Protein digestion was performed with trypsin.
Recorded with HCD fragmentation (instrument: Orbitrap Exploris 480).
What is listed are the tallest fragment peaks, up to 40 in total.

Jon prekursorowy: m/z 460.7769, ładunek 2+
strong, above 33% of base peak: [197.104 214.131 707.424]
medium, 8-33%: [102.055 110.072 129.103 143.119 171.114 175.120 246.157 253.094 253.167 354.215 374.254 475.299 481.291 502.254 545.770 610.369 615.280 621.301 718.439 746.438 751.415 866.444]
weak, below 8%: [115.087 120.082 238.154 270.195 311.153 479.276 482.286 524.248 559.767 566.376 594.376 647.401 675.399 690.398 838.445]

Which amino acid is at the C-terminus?
Arginine (R).

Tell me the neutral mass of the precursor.
In daltons, 919.539, from (m/z − 1.00728) × 2.

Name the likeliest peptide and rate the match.
1. GRPPAPVAR [firm]

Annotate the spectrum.
143.119  internal-VA-28
171.114  internal-VA
175.120  y1
197.104  b2-17
214.131  b2
246.157  y2
354.215  y7(2+)
479.276  b5
610.369  y6
647.401  a7
675.399  b7
690.398  y7-17
707.424  y7
718.439  a8
746.438  b8

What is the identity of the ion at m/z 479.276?
The ion b5 accounts for m/z 479.276: the first 5 residues (GRPPA), charge 1+.

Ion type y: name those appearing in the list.
y1, y2, y6 and y7.

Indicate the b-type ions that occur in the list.
b2, b5, b7 and b8.

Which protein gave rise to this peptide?
Acetyl-CoA carboxylase (DEACI_2500, A0A8S0WGS3), residues 374 to 382.